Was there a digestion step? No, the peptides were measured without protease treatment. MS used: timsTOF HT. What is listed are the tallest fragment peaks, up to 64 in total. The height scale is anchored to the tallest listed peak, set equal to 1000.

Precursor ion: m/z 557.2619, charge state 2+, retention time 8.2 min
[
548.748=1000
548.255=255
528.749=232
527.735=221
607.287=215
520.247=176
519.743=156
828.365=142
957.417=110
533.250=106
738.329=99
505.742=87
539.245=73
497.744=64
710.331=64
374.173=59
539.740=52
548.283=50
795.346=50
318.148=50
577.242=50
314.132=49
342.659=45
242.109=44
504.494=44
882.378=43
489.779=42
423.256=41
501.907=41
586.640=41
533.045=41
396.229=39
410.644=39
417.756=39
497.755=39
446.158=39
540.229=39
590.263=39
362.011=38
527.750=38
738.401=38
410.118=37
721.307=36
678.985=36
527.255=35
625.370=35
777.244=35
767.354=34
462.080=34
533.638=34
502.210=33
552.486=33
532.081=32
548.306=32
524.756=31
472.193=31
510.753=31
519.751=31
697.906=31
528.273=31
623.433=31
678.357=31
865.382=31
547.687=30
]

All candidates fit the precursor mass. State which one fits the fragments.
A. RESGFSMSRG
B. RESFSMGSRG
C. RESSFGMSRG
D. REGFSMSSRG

RESFSMGSRG, option B. Matched fragment ions of the b and y series: 6 for A, 8 for B, 6 for C and 5 for D.

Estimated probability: 0.99
Fragment assignments:
mz,ion
548.748,precursor-17(2+)
548.255,precursor-18(2+)
607.287,b(5)
520.247,b(4)
519.743,b(9)(2+)
828.365,y(8)
957.417,y(9)
738.329,b(6)
710.331,a(6)
795.346,b(7)
577.242,y(6)-17
882.378,b(8)
590.263,b(5)-17
721.307,b(6)-17
767.354,a(7)